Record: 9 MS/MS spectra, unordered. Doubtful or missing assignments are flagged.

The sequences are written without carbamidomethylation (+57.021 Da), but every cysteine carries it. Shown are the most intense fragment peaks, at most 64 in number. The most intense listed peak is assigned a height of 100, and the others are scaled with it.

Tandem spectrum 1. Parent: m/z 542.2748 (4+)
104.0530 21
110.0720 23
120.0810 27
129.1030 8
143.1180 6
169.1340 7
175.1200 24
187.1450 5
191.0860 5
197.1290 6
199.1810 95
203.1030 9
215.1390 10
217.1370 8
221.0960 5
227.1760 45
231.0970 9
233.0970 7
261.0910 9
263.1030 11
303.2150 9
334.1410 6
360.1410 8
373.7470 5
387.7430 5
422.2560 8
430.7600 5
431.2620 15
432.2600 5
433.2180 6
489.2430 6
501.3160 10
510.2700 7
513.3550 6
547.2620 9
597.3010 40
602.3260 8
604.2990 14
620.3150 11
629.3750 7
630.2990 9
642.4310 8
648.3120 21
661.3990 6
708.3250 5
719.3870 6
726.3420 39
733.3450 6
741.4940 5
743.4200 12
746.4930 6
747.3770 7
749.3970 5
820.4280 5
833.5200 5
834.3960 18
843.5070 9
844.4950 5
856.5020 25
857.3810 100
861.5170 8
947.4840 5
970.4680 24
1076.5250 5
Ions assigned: 175.1200 (y(1) +R), 303.2150 (y(2) +K), 432.2600 (y(3) +E), 604.2990 (y(5) +GD), 733.3450 (y(6) +E), 834.3960 (y(7) +T), 947.4840 (y(8) +I), 1076.5250 (y(9) +E), 433.2180 (b(3) +RFE), 547.2620 (b(4) +N), 648.3120 (b(5) +T), 747.3770 (b(6) +V), 630.2990 (b(5)-H2O), 620.3150 (a(5)), 719.3870 (a(6)), 120.0810 (immonium F)
Leading candidate: RFENTVITEEITEGDEKR - almost certain
Mass error: +4.6 ppm
Protein: Acetyl-CoA carboxylase (NCU08535, Q7SBL5)
Protein's organism: Neurospora crassa

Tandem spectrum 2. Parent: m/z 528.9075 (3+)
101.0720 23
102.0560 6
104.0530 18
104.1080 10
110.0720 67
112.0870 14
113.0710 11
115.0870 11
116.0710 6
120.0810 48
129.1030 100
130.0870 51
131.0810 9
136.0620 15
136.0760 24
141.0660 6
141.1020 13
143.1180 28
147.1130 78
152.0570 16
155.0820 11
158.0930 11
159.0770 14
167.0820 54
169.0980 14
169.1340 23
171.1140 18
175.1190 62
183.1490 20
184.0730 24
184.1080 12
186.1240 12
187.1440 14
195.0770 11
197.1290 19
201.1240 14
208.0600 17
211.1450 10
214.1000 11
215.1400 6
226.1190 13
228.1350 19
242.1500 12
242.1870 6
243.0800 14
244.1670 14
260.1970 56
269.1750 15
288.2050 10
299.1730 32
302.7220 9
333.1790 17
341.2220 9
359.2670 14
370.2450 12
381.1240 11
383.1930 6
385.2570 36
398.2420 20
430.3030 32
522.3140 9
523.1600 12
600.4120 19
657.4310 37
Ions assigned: 147.1130 (y(1) +K), 260.1970 (y(2) +I), 359.2670 (y(3) +V), 430.3030 (y(4) +A), 600.4120 (y(6) +GL), 657.4310 (y(7) +G), 129.1030 (y(1)-H2O), 130.0870 (y(1)-NH3), 242.1870 (y(2)-H2O), 243.0800 (b(2)-NH3), 101.0720 (a(1)), 228.1350 (GGL internal), 242.1500 (GLA internal), 299.1730 (GGLA internal), 341.2220 (GLAV internal), 104.0530 (immonium M)
Leading candidate: QMS(ph)NNDGTGGLAVIK - more likely than not or QMSNNDGT(ph)GGLAVIK - less likely
Localization is not certain.
Protein: non-specific serine/threonine protein kinase (vel, Q7RYQ4)
Protein's organism: Neurospora crassa

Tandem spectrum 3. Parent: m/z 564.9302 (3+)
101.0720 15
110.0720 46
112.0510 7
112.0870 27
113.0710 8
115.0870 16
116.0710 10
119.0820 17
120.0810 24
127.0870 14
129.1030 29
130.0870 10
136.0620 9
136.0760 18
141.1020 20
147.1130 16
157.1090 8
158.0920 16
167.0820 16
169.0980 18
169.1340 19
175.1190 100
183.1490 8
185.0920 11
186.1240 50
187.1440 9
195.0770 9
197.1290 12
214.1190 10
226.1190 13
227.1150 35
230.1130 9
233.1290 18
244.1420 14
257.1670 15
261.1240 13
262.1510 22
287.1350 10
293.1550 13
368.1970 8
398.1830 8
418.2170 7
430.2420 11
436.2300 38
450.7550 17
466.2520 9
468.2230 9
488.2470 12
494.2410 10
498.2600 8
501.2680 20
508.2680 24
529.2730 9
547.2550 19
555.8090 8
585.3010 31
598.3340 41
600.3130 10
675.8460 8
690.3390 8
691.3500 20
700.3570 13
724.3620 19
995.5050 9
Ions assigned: 175.1190 (y(1) +R), 262.1510 (y(2) +S), 430.2420 (y(4) +PA), 598.3340 (y(6) +PA), 368.1970 (y(7)++ +H), 995.5050 (y(9) +PY), 498.2600 (y(9)++), 230.1130 (b(2) +TQ), 157.1090 (y(1)-H2O), 158.0920 (y(1)-NH3), 244.1420 (y(2)-H2O), 398.1830 (PYH internal), 101.0720 (immonium Q), 110.0720 (immonium H), 112.0870 (immonium R-NH3), 136.0760 (immonium Y)
Leading candidate: TQS(ph)TSLPYHPAPASR - about even or TQSTS(ph)LPYHPAPASR - less likely or TQST(ph)SLPYHPAPASR - less likely
Localization is not certain.
Protein: Rho guanyl nucleotide exchange factor (rgf3, V5IQ08)
Protein's organism: Neurospora crassa

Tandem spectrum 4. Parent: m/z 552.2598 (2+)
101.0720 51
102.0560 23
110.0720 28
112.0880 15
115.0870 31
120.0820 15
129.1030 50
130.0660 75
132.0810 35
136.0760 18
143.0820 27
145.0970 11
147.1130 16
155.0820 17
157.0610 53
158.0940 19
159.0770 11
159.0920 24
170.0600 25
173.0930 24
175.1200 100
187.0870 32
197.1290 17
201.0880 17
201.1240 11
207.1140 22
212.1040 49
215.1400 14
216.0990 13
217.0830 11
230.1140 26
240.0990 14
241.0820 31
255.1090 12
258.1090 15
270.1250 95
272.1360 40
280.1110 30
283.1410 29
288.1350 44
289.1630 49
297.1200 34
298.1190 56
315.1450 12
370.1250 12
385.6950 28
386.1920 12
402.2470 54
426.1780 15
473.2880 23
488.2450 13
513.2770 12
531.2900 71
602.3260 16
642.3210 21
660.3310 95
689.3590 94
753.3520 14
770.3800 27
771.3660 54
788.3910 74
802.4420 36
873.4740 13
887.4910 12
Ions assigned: 175.1200 (y(1) +R), 289.1630 (y(2) +N), 402.2470 (y(3) +I), 531.2900 (y(4) +E), 660.3310 (y(5) +E), 788.3910 (y(6) +Q), 158.0940 (y(1)-NH3), 272.1360 (y(2)-NH3), 513.2770 (y(4)-H2O), 642.3210 (y(5)-H2O), 770.3800 (y(6)-H2O), 771.3660 (y(6)-NH3), 385.6950 (y(6)-H2O++), 298.1190 (b(2)-H2O), 426.1780 (b(3)-H2O), 102.0560 (a(1)), 288.1350 (a(2)), 230.1140 (QE-CO internal), 240.0990 (QE-H2O internal), 258.1090 (QE internal), 315.1450 (WQ internal), 101.0720 (immonium Q), 112.0880 (immonium R-NH3), 159.0920 (immonium W)
Leading candidate: EWQEEINR - almost certain
Mass error: +0.6 ppm
Protein: Large ribosomal subunit protein mL50 (mrpl13, Q7S711)
Protein's organism: Neurospora crassa

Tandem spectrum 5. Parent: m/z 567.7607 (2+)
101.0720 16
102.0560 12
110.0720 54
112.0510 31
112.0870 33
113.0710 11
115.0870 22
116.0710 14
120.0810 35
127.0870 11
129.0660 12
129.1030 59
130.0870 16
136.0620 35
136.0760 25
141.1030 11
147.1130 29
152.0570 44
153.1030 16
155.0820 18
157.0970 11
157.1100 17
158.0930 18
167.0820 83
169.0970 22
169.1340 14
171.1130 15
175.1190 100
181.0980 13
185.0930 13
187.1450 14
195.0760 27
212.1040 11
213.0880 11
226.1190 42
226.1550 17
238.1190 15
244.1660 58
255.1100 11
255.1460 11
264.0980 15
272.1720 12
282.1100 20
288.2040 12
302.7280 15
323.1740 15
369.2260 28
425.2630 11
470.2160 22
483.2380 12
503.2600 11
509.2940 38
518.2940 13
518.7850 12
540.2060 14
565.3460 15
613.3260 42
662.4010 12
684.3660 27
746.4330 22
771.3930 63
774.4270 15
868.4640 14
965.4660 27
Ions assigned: 175.1190 (y(1) +R), 288.2040 (y(2) +L), 425.2630 (y(3) +H), 613.3260 (y(5) +GM), 684.3660 (y(6) +A), 771.3930 (y(7) +S), 157.1100 (y(1)-H2O), 158.0930 (y(1)-NH3), 169.0970 (b(2)-H3PO4), 110.0720 (immonium H), 112.0870 (immonium R-NH3)
Leading candidate: VS(ph)PSAGMHLR - almost certain
Mass error: +1.4 ppm
Protein: Uncharacterized protein (NCU16776, V5IM14)
Protein's organism: Neurospora crassa

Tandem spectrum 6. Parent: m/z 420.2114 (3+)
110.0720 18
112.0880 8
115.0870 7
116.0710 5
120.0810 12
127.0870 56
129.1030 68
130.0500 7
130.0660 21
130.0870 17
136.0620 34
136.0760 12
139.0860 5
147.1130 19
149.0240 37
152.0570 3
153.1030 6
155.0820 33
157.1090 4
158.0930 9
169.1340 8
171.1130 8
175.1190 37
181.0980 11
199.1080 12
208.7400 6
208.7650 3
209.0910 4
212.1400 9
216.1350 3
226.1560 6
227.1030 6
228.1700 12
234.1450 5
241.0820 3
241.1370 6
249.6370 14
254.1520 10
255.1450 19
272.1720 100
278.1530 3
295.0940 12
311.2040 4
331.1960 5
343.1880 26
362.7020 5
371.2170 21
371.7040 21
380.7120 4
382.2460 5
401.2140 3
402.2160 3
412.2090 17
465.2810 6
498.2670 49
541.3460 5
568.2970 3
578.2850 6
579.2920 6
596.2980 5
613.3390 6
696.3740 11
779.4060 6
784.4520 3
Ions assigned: 175.1190 (y(1) +R), 272.1720 (y(2) +P), 401.2140 (y(3) +E), 498.2670 (y(4) +P), 249.6370 (y(4)++), 696.3740 (y(6) +PT), 155.0820 (b(2) +GP), 254.1520 (b(3) +V), 382.2460 (b(4) +K), 157.1090 (y(1)-H2O), 158.0930 (y(1)-NH3), 255.1450 (y(2)-NH3), 779.4060 (y(7)-H3PO4), 465.2810 (b(5)-H3PO4), 127.0870 (a(2)), 226.1560 (a(3)), 171.1130 (PT-CO internal), 181.0980 (PT-H2O internal), 199.1080 (PT internal), 209.0910 (PE-H2O internal), 227.1030 (PE internal), 228.1700 (VK internal), 112.0880 (immonium R-NH3)
Leading candidate: GPVKT(ph)PTPEPR - highly likely or GPVKTPT(ph)PEPR - less likely
Localization is not certain.
Mass error: +0.4 ppm
Protein: DUF4045 domain-containing protein (NCU00219, Q7RXK8)
Protein's organism: Neurospora crassa

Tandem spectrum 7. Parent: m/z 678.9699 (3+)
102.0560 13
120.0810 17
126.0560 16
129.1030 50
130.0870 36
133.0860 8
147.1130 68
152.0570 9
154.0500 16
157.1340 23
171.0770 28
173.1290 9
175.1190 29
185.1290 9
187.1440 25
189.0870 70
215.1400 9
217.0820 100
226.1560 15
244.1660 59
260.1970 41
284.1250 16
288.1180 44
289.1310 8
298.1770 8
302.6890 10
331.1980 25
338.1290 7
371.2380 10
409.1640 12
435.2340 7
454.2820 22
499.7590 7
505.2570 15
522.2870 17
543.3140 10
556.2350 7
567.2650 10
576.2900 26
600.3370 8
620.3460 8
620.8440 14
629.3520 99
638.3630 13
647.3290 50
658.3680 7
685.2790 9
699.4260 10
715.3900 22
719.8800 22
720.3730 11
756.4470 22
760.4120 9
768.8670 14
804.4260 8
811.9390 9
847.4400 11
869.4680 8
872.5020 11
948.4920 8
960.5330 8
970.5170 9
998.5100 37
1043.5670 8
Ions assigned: 147.1130 (y(1) +K), 244.1660 (y(2) +P), 331.1980 (y(3) +S), 217.0820 (b(2) +SE), 288.1180 (b(3) +A), 129.1030 (y(1)-H2O), 130.0870 (y(1)-NH3), 226.1560 (y(2)-H2O), 768.8670 (y(14)-H3PO4++), 189.0870 (a(2)), 298.1770 (PLS internal), 102.0560 (immonium E)
Leading candidate: SEAIAS(ph)SRNS(ph)PLSMLSPK - less likely or SEAIASSRNS(ph)PLS(ph)MLSPK - less likely or SEAIASS(ph)RNS(ph)PLSMLSPK - less likely
Localization is not certain.

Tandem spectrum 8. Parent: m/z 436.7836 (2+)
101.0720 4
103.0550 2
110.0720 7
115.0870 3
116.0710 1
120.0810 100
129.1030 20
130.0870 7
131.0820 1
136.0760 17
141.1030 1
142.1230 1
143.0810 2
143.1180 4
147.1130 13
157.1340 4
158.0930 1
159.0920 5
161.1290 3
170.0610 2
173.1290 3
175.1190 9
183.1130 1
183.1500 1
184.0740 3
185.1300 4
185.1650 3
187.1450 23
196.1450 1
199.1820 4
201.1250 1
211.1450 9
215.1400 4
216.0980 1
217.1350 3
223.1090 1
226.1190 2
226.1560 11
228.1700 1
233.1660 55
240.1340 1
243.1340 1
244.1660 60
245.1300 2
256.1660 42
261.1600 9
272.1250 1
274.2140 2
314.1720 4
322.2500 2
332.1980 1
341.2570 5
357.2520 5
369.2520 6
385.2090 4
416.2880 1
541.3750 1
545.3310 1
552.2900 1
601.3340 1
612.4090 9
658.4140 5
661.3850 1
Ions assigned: 147.1130 (y(1) +K), 244.1660 (y(2) +P), 357.2520 (y(3) +I), 541.3750 (y(5) +AI), 612.4090 (y(6) +A), 261.1600 (b(2) +FI), 332.1980 (b(3) +A), 129.1030 (y(1)-H2O), 130.0870 (y(1)-NH3), 226.1560 (y(2)-H2O), 233.1660 (a(2)), 115.0870 (AA-CO internal), 143.0810 (AA internal), 157.1340 (IA-CO internal), 183.1500 (IP-CO internal), 185.1300 (IA internal), 211.1450 (IP internal), 256.1660 (IAA internal), 369.2520 (IAAI internal), 120.0810 (immonium F)
Leading candidate: FIAAIIPK - almost certain
Mass error: -0.5 ppm
Protein: Chromosome segregation protein Cse1 (NCU04104, Q1K6V2)
Protein's organism: Neurospora crassa

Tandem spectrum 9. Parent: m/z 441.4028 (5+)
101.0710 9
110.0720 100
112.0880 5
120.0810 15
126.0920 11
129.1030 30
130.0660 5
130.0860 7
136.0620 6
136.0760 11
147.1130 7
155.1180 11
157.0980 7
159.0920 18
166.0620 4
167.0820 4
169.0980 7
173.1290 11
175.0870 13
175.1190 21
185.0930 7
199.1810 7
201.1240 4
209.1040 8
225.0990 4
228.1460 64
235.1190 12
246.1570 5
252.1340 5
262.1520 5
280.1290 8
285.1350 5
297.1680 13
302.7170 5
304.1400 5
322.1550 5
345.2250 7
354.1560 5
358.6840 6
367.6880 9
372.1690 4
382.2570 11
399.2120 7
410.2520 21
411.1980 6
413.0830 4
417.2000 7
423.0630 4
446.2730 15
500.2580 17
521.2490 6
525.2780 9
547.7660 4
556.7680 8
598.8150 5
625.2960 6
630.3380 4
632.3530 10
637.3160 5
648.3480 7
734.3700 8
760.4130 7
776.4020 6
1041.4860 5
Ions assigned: 175.1190 (y(1) +R), 262.1520 (y(2) +S), 399.2120 (y(3) +H), 500.2580 (y(4) +T), 637.3160 (y(5) +H), 734.3700 (y(6) +P), 367.6880 (y(6)++), 1041.4860 (y(9) +GYS), 521.2490 (y(9)++), 556.7680 (y(10)++ +A), 625.2960 (y(11)++ +H), 417.2000 (y(11)+++), 228.1460 (b(2) +RA), 358.6840 (y(6)-H2O++), 547.7660 (y(10)-H2O++), 297.1680 (b(3)-H3PO4), 410.2520 (b(4)-H3PO4), 525.2780 (b(5)-H3PO4), 157.0980 (PS-CO internal), 167.0820 (PS-H2O internal), 185.0930 (PS internal), 209.1040 (HA internal), 225.0990 (HS internal), 235.1190 (PH internal), 285.1350 (FH internal), 354.1560 (SFH-H2O internal), 372.1690 (SFH internal), 110.0720 (immonium H), 112.0880 (immonium R-NH3), 120.0810 (immonium F), 136.0760 (immonium Y)
Leading candidate: RAS(ph)LDPSFHAGYSPHTHSR - highly likely
Mass error: +0.9 ppm
Protein: Uncharacterized protein (NCU04199, Q1K7D5)
Protein's organism: Neurospora crassa

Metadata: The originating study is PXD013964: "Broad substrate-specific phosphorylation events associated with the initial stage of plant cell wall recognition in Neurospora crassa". This one is from Neurospora crassa. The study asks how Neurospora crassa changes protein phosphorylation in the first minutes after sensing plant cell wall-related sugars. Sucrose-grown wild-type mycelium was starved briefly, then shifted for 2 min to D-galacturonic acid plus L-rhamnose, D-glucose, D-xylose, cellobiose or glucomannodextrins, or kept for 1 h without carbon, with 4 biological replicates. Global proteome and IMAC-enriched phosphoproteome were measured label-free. Protease for the digest: trypsin. The spectra were recorded on Q Exactive.